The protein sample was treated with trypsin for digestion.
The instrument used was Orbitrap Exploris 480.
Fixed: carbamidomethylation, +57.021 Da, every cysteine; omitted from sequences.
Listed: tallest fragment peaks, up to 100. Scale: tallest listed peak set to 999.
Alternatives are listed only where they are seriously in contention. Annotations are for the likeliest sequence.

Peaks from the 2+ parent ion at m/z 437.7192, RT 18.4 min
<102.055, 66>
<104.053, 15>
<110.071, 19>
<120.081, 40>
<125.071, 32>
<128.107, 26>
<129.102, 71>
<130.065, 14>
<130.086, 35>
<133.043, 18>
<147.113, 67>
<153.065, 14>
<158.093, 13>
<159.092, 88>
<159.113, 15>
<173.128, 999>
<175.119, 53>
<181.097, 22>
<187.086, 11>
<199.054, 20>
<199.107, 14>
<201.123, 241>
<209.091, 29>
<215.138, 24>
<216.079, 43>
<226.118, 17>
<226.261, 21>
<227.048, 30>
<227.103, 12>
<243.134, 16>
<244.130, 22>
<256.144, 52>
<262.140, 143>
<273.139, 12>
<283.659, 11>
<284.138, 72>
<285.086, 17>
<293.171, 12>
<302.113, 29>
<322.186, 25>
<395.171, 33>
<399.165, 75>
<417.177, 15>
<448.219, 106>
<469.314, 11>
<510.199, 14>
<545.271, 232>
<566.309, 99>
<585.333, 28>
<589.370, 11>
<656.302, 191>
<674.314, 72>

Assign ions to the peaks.
102.06 is imm(E), 129.10 is y1-H2O, 130.09 is y1-NH3, 147.11 is y1, 159.09 is imm(W), 173.13 is a2, 199.11 is internal EP-CO, 201.12 is b2, 209.09 is internal EP-H2O, 215.14 is internal LE-CO, 227.10 is internal EP, 243.13 is internal LE, 244.13 is y2-H2O, 256.14 is internal PW-CO, 262.14 is y2, 273.14 is y4^2, 284.14 is internal PW, 302.11 is internal WD, 399.17 is internal PWD, 448.22 is y3, 545.27 is y4, 656.30 is y5-H2O, 674.31 is y5

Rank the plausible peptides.
  SLEPWDK	99%

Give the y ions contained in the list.
y1, y2, y3, y4 and y5.

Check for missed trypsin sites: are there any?
Missed cleavages: none.

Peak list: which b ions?
b2.

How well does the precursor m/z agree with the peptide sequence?
We calculate m/z 437.7189, so the error is +0.7 ppm.